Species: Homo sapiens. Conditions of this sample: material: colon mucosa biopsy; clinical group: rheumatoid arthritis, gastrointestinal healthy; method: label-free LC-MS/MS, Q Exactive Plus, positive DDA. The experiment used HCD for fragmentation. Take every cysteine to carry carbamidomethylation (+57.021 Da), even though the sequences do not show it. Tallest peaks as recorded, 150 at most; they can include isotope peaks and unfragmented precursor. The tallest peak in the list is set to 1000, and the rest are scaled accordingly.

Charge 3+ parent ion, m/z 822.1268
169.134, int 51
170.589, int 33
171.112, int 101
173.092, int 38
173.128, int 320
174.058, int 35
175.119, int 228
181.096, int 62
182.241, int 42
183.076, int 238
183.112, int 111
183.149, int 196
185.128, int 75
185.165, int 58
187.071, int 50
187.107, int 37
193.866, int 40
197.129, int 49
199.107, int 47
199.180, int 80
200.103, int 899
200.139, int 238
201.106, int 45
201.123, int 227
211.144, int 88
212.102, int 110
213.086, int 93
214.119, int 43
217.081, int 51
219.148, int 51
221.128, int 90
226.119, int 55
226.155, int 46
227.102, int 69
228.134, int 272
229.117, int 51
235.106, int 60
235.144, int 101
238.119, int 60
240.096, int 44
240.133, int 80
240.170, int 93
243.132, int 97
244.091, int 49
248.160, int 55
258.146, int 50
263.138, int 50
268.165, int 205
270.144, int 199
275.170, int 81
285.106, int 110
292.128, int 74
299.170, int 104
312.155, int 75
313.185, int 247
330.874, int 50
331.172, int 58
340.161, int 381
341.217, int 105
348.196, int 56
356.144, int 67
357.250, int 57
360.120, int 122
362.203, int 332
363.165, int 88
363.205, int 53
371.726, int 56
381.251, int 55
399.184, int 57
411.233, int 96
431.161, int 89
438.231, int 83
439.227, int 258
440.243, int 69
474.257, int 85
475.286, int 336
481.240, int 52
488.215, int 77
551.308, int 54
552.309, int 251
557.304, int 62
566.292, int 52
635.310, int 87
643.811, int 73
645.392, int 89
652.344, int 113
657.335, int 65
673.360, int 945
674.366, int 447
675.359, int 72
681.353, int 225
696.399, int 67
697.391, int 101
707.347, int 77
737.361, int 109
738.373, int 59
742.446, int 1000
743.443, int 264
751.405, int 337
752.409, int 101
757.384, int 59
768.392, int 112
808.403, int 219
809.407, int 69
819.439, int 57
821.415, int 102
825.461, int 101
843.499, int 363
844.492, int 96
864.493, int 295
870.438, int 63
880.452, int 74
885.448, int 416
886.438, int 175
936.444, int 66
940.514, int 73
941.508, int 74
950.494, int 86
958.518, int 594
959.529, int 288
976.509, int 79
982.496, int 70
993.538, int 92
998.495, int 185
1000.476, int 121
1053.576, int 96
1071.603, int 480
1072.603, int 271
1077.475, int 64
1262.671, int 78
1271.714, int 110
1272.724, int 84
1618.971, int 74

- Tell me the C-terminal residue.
  Lysine [K].

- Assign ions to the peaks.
  275.17 y3 +GAK, 362.20 y4 +S, 475.29 y5 +L, 645.39 y7 +GI, 742.45 y8 +P, 371.73 y8²⁺, 843.50 y9 +T, 958.52 y10 +D, 1071.60 y11 +I, 1271.71 y13 +SI, 200.10 b2 +AQ, 313.19 b3 +L, 652.34 b6 +PNQ, 751.41 b7 +V, 864.49 b8 +L, 993.54 b9 +E, 200.14 y2-H2O, 201.12 y2-NH3, 258.15 y3-NH3, 173.09 y4-NH3²⁺, 940.51 y10-H2O, 183.08 b2-NH3, 635.31 b6-NH3, 976.51 b9-NH3, 1262.67 b12-H2O, 171.11 internal GI, 181.10 internal TP-H2O, 183.15 internal LP-CO, 199.11 internal TP, 211.14 internal LP, 212.10 internal PN, 217.08 internal ES, 228.13 internal QV, 229.12 internal ID, 243.13 internal LE, 268.17 internal PGI, 340.16 internal PNQ, 341.22 internal QVL, 381.25 internal PGIL, 439.23 internal PNQV, 681.35 internal PNQVLE, 201.11 b2 13C, 363.21 y4 13C, 743.44 y8 13C, 752.41 b7 13C, 959.53 y10 13C, 1072.60 y11 13C, 1272.72 y13 13C

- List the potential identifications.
  AQLPNQVLESISIIDTPGILSGAK, probability 99%

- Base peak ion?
  The peak at m/z 742.446 comes from y8, that is, the last 8 residues (PGILSGAK), charge 1+.

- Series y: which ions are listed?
  y3, y4, y5, y7, y8, y9, y10, y11 and y13.

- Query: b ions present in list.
  b2, b3, b6, b7, b8 and b9.

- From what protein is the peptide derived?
  EH domain-containing protein 2 (EHD2, Q9NZN4), residues 139 to 162.